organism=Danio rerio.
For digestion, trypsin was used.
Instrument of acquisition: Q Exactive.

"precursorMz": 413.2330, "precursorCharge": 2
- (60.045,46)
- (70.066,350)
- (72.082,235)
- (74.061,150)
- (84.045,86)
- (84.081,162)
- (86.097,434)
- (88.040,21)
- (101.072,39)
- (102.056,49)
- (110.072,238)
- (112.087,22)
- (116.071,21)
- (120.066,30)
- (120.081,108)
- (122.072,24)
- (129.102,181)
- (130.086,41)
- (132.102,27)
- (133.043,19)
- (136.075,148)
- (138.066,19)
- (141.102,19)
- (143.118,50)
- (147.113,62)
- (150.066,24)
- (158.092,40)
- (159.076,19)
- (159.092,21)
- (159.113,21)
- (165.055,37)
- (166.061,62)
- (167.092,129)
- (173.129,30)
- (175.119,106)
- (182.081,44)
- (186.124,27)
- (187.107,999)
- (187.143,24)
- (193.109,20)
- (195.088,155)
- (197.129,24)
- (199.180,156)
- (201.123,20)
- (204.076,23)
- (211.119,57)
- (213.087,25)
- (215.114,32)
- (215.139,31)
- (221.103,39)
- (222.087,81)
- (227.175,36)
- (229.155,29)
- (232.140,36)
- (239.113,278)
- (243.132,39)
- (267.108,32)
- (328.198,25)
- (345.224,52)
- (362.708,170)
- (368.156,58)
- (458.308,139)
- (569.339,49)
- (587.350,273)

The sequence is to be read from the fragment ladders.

The neutral mass of the precursor (m/z 413.2330, 2+) is 824.451 Da.

y ions read from the C-terminal end; the starting point is water plus a proton (19.018):
y1 175.119: +156.101 = R
y2 232.140: +57.021 = G
y3 345.224: +113.084 = L/I
y4 458.308: +113.084 = L/I
y5 587.350: +129.042 = E
Beyond the last y ion, up to the whole peptide (MH+): 238.11 = a gap that could be H + T

Here is the b series, read from the N-terminus and starting from a proton (1.007):
b2 239.113: +238.106 = a gap that could be H + T
b3 368.156: +129.043 = E

So far the sequence reads (238.106 Da)ELLGR, with masses in place of the unread parts. I and L are not distinguished.

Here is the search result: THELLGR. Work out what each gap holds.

- TH: calculated 238.107, observed 238.106
Calculated mass 824.450 Da; observed 824.451 Da.

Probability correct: 0.99
Fragment matches:
74.06,a1
84.05,imm. E-H2O
86.10,imm. L/I
102.06,imm. E
110.07,imm. H
112.09,imm. R-NH3
158.09,y1-NH3
175.12,y1
211.12,a2
215.11,y2-NH3
221.10,b2-H2O
232.14,y2
239.11,b2
328.20,y3-NH3
345.22,y3
362.71,y6++
368.16,b3
458.31,y4
569.34,y5-H2O
587.35,y5